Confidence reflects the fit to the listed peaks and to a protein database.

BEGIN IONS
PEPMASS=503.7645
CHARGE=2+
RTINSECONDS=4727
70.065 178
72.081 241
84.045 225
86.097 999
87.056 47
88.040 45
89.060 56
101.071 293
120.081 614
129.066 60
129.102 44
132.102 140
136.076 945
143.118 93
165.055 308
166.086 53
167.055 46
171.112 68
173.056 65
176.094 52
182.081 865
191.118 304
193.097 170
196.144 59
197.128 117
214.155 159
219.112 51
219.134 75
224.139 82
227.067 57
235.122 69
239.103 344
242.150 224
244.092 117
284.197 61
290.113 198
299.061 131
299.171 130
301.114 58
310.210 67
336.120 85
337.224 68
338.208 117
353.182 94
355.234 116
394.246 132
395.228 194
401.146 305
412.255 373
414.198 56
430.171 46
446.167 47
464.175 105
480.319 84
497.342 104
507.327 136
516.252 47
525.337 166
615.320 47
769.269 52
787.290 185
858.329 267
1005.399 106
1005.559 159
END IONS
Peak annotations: 182.081 is y1 +Y, 239.103 is y2 +G, 242.150 is b2 +QL, 355.234 is b3 +I, 412.255 is b4 +G, 525.337 is b5 +I, 336.120 is y3-H2O, 464.175 is y4-H2O, 224.139 is b2-H2O, 337.224 is b3-H2O, 338.208 is b3-NH3, 394.246 is b4-H2O, 395.228 is b4-NH3, 507.327 is b5-H2O, 101.071 is a1, 214.155 is a2, 497.342 is a5, 143.118 is internal-IG-CO, 171.112 is internal-IG, 173.056 is internal-DG, 244.092 is internal-QD, 284.197 is internal-LIG, 299.171 is internal-GIQ, 301.114 is internal-QDG, 414.198 is internal-GIQD, 84.045 is immonium Q-NH3, 86.097 is immonium L/I, 88.040 is immonium D, 136.076 is immonium Y
Best hit: QLIGIQDGY, probability 0.99
Mods: none | Precursor mass error: +1.3 ppm | Cleavages seen: 6 of 8 | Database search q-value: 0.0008 | Stretches of unproven order: Q1-L2, Q6-D7

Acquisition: The sample material stems from Homo sapiens. Conditions of this sample: extract: MHC class I immunoprecipitated peptides. No enzymatic digestion preceded the measurement of these peptides. Recorded on orbitrap.